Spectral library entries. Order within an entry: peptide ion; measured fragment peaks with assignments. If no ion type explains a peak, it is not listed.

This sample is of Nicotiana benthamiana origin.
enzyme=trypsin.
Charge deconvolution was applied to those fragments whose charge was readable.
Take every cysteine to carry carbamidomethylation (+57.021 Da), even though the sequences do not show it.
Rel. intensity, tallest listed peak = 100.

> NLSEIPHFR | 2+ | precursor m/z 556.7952
<pre>
m/z 102.055 intensidad 12 [immonium E],
m/z 120.081 intensidad 53 [immonium F],
m/z 175.119 intensidad 23 [y1+],
m/z 200.139 intensidad 73 [a2+],
m/z 228.134 intensidad 30 [b2+],
m/z 312.153 intensidad 8 [LSE-H2O internal],
m/z 330.165 intensidad 12 [LSE internal],
m/z 427.219 intensidad 9 [SEIP internal],
m/z 669.381 intensidad 16 [y5+],
m/z 798.426 intensidad 19 [y6+],
m/z 868.430 intensidad 8 [y7-NH3+],
m/z 885.456 intensidad 100 [y7+]
</pre>
ID confidence: 0.95

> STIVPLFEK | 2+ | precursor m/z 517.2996
<pre>
m/z 102.055 intensidad 6 [immonium E],
m/z 120.081 intensidad 80 [immonium F],
m/z 129.102 intensidad 18 [y1-H2O+],
m/z 130.086 intensidad 9 [y1-NH3+],
m/z 147.113 intensidad 18 [y1+],
m/z 161.092 intensidad 19 [a2+],
m/z 171.076 intensidad 14 [b2-H2O+],
m/z 183.149 intensidad 7 [PL-CO internal],
m/z 185.165 intensidad 25 [IV-CO internal],
m/z 187.144 intensidad 7 [TI-CO internal],
m/z 189.087 intensidad 17 [b2+],
m/z 197.128 intensidad 5 [VP internal],
m/z 211.144 intensidad 10 [PL internal],
m/z 213.160 intensidad 10 [IV internal],
m/z 215.139 intensidad 6 [TI internal],
m/z 276.154 intensidad 8 [y2+],
m/z 277.119 intensidad 7 [FE internal],
m/z 284.160 intensidad 40 [b3-H2O+],
m/z 302.171 intensidad 11 [b3+],
m/z 317.185 intensidad 8 [y5++],
m/z 358.213 intensidad 6 [PLF internal],
m/z 423.223 intensidad 14 [y3+],
m/z 487.256 intensidad 9 [PLFE internal],
m/z 536.308 intensidad 4 [y4+],
m/z 633.360 intensidad 100 [y5+],
m/z 732.430 intensidad 38 [y6+],
m/z 845.513 intensidad 26 [y7+]
</pre>
ID confidence: 0.99

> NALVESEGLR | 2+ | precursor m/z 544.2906
<pre>
m/z 102.055 intensidad 32 [immonium E],
m/z 158.092 intensidad 34 [a2+],
m/z 175.119 intensidad 13 [y1+],
m/z 186.087 intensidad 40 [b2+],
m/z 271.177 intensidad 5 [a3+],
m/z 282.144 intensidad 7 [b3-NH3+],
m/z 299.171 intensidad 41 [b3+],
m/z 345.224 intensidad 7 [y3+],
m/z 561.298 intensidad 20 [y5+],
m/z 672.331 intensidad 4 [y6-H2O+],
m/z 690.341 intensidad 65 [y6+],
m/z 789.409 intensidad 100 [y7+],
m/z 902.493 intensidad 53 [y8+]
</pre>
ID confidence: 0.99